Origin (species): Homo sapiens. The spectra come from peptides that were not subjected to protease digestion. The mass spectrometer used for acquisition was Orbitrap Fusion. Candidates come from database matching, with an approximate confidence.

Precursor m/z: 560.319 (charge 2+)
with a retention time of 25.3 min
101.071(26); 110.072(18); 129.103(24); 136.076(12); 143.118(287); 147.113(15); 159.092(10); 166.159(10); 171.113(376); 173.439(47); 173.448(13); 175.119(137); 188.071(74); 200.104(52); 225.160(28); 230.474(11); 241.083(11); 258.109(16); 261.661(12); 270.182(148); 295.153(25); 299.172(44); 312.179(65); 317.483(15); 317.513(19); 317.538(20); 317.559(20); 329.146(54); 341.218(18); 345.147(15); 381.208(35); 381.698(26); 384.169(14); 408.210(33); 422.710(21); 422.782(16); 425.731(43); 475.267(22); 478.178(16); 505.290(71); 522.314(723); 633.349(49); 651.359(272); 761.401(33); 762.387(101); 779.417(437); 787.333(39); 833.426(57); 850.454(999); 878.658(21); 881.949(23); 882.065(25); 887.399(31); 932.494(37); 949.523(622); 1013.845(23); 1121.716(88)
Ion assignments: y1 (175.119); y2 (312.179); y4 (522.314); y5 (651.359); y6 (779.417); y7 (850.454); y7^2 (425.731); y8 (949.523); y8^2 (475.267); b2 (171.113); b3 (270.182); b4 (341.218); y2-NH3 (295.153); y4-NH3 (505.290); y5-H2O (633.349); y6-H2O (761.401); y6-NH3 (762.387); y6-H2O^2 (381.208); y6-NH3^2 (381.698); y7-NH3 (833.426); y8-NH3 (932.494); a2 (143.118); internal AQ (200.104); internal QE (258.109); internal VAQ (299.172); internal AQE (329.146); Q immonium (101.071); H immonium (110.072)
Call: AVVAQEPLHR
Certainty: very strong
Modified residues: none
Theoretical neutral mass: 1118.6196 Da
Explained intensity: 87%
Bond coverage: 7 of 9
From protein: 116 kDa U5 small nuclear ribonucleoprotein component (EFTUD2, Q15029)
Taxon: Homo sapiens
Precursor neutral mass: 1118.623 Da
Order not fixed by the main ion series: A1-V2, P7-L8